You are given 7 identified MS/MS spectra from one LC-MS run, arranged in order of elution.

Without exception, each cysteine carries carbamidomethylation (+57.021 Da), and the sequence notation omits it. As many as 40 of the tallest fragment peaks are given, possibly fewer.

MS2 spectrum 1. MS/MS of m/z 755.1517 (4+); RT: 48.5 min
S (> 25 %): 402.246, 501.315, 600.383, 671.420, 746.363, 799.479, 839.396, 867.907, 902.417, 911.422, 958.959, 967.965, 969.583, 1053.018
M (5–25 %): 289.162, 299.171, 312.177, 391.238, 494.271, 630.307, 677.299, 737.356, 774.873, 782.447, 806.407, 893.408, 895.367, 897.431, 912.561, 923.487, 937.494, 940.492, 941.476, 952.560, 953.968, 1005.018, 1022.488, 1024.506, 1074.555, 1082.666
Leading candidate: VSIGHQAMLHGCTVGEGSLIGIQAVVLNR via the M+1 peak
Posterior probability: 99%
Fragment annotation:
ion	m/z
y2+	289.162
internal GIQ	299.171
y3+	402.246
b5+	494.271
y4+	501.315
y5+	600.383
y6+	671.420
b14-H2O++	737.356
b14++	746.363
b15++	774.873
y7-NH3+	782.447
y7+	799.479
b24+++	806.407
b16++	839.396
b17++	867.907
b18-H2O++	902.417
b18++	911.422
y8+	912.561
b9+	937.494
y9-NH3+	952.560
b19-H2O++	958.959
b19++	967.965
y9+	969.583
b20++	1024.506
b21++	1053.018
b10+	1074.555
y10+	1082.666

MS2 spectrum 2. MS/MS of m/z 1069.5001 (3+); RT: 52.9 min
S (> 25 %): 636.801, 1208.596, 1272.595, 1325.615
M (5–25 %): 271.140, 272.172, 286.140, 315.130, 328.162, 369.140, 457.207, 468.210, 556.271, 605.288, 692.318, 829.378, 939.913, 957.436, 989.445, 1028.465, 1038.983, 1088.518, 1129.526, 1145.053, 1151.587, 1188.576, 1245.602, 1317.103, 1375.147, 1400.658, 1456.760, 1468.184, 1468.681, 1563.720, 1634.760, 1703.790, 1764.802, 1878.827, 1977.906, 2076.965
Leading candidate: AAQGEVCNSLVVVDEAYQPFAQHSWM(ox)PR via the M+1 peak
Posterior probability: 98%
Fragment annotation:
ion	m/z
b3+	271.140
y2+	272.172
internal GEV	286.140
internal QGE	315.130
b4+	328.162
b5+	457.207
b6+	556.271
y4+	605.288
y10++	636.801
y5+	692.318
y6+	829.378
y15++	939.913
y7+	957.436
y16++	989.445
y8+	1028.465
y17++	1038.983
y18++	1088.518
b11+	1129.526
y19++	1145.053
y20++	1188.576
y10-CH4SO+	1208.596
y21++	1245.602
y10+	1272.595
y22-NH3++	1317.103
y22++	1325.615
y23++	1375.147
y11+	1400.658
y25++	1468.184
y25++ 13C	1468.681
y12+	1563.720
y13+	1634.760
y15+	1878.827
y16+	1977.906
y17+	2076.965

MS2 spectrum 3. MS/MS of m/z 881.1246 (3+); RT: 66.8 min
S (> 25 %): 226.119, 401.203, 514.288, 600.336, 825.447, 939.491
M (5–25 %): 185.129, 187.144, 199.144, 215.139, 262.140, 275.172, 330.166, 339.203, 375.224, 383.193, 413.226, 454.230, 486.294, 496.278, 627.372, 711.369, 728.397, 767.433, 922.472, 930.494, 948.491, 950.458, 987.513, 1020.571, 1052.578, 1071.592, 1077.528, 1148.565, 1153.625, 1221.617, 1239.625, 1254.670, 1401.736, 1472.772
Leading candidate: AITDLLGTYGYAFTTINPQPQIDK via the M+1 peak
Posterior probability: 99%
Fragment annotation:
ion	m/z
b2+	185.129
internal IT-CO	187.144
internal IT	215.139
internal PQ	226.119
y2+	262.140
internal ITD	330.166
internal PQI	339.203
y3+	375.224
b4-H2O+	383.193
b4+	401.203
y7++	413.226
internal PQID	454.230
a5+	486.294
b5-H2O+	496.278
b5+	514.288
y5+	600.336
b6+	627.372
y6-NH3+	711.369
y6+	728.397
b8-H2O+	767.433
y7+	825.447
y8-NH3+	922.472
b9-H2O+	930.494
y8+	939.491
b10-H2O+	987.513
y9+	1052.578
y10+	1153.625
b12-H2O+	1221.617
b12+	1239.625
y11+	1254.670
y12+	1401.736
y13+	1472.772

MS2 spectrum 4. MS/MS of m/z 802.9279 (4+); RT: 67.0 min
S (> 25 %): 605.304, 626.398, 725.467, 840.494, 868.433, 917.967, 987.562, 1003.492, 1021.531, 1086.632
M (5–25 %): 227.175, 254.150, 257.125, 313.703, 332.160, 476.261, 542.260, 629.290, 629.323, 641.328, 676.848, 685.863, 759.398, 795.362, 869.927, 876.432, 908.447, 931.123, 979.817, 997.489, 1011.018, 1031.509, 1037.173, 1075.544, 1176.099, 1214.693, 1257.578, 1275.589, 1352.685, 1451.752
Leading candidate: LLAEADSHALPYAVQDGLQQVFDVPAVALR via the M+2 peak
Posterior probability: 90%
Fragment annotation:
ion	m/z
b2+	227.175
internal QQ	257.125
y6++	313.703
internal PYA	332.160
y6+	626.398
b12++	641.328
b13++	676.848
y7+	725.467
y8+	840.494
b17++	876.432
b9+	908.447
y9+	987.562
b10+	1021.531
y10+	1086.632
y11+	1214.693
b13+	1352.685
b14+	1451.752

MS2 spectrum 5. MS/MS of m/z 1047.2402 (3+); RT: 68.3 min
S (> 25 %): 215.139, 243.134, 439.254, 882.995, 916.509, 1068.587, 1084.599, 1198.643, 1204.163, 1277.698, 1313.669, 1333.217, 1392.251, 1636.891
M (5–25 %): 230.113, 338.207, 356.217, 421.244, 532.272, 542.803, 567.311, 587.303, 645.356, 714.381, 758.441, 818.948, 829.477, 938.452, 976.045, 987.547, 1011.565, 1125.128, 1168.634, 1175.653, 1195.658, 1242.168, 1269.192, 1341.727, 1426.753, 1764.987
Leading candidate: ELLTQFGTLNASVKPLLDNPASAILEIDR via the M+1 peak
Posterior probability: 99%
Fragment annotation:
ion	m/z
a2+	215.139
internal TQ	230.113
b2+	243.134
b3-H2O+	338.207
b3+	356.217
b4-H2O+	439.254
y4+	532.272
y10++	542.803
b5-H2O+	567.311
y5+	645.356
b6-H2O+	714.381
y6+	758.441
y15++	818.948
y7+	829.477
y16++	882.995
y8+	916.509
y18++	976.045
y9+	987.547
y19++	1011.565
y20++	1068.587
y10+	1084.599
y21++	1125.128
y22++	1175.653
y23-NH3++	1195.658
y11+	1198.643
y23++	1204.163
y24-NH3++	1269.192
y24++	1277.698
y12+	1313.669
y25-NH3++	1333.217
y25++	1341.727
y26++	1392.251
y13+	1426.753
y15+	1636.891
y16+	1764.987

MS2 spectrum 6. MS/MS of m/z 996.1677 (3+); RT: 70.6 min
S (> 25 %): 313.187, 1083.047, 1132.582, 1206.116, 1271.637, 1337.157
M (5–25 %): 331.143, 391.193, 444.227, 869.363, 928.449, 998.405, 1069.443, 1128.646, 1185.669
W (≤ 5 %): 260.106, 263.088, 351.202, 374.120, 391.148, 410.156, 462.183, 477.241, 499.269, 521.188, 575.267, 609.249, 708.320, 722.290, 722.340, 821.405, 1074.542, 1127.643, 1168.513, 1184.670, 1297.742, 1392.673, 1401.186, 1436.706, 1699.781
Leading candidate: IAQMMFVPVLRPVFSTVAEFSEDSER via the M+1 peak
Posterior probability: 99%
Fragment annotation:
ion	m/z
internal QM	260.106
internal MM	263.088
b3+	313.187
internal AQM	331.143
internal QMM	391.148
y3+	391.193
internal MMF	410.156
b4+	444.227
internal AQMM	462.183
b5+	575.267
y6+	722.290
b6+	722.340
b7+	821.405
y7+	869.363
y16++	928.449
y8+	998.405
y9+	1069.443
y19-NH3++	1074.542
y19++	1083.047
y10+	1168.513
y21++	1206.116
y22++	1271.637
y23++	1337.157
y24-NH3++	1392.673
y24++	1401.186
y25++	1436.706
y15+	1699.781

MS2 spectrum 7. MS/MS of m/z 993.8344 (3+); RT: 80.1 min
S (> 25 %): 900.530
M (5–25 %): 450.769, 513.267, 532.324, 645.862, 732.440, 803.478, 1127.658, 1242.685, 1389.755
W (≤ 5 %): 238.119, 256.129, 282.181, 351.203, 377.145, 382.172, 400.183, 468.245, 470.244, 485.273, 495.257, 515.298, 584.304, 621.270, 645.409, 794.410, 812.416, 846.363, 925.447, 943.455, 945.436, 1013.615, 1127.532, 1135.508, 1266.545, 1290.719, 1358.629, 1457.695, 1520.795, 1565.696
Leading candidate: GSSPAIADLMGGSVDVMFDNLPASLPFIR via the M+2 peak
Posterior probability: 99%
Fragment annotation:
ion	m/z
internal SPA-H2O	238.119
internal SPA	256.129
internal PAI	282.181
internal FDN	377.145
b5-H2O+	382.172
b5+	400.183
y8++	450.769
internal PAIAD	468.245
a6+	485.273
b6-H2O+	495.257
b6+	513.267
y4-NH3+	515.298
y4+	532.324
b7+	584.304
y5+	645.409
y6+	732.440
b9-H2O+	794.410
y7+	803.478
b9+	812.416
y8+	900.530
b10-H2O+	925.447
b10+	943.455
y9+	1013.615
y10+	1127.658
y11+	1242.685
b15+	1358.629
y12+	1389.755
b16+	1457.695
y13+	1520.795

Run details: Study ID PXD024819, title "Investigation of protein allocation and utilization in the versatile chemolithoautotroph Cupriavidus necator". Sampled organism(s): Cupriavidus necator H16. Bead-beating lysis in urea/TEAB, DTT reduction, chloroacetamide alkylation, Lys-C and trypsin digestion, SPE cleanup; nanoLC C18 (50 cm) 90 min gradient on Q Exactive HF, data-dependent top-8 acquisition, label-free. Recorded for this sample: strain: H16 (DSM 428); genome: GCA_000009285.2; material: whole cells; setting: chemostat steady state; medium: minimal medium, ammonium limitation (fructose carbon source); dilution rate: 0.25 per hour. The digest was prepared with trypsin. Peptides were fragmented with HCD and the spectra were recorded on Q Exactive HF.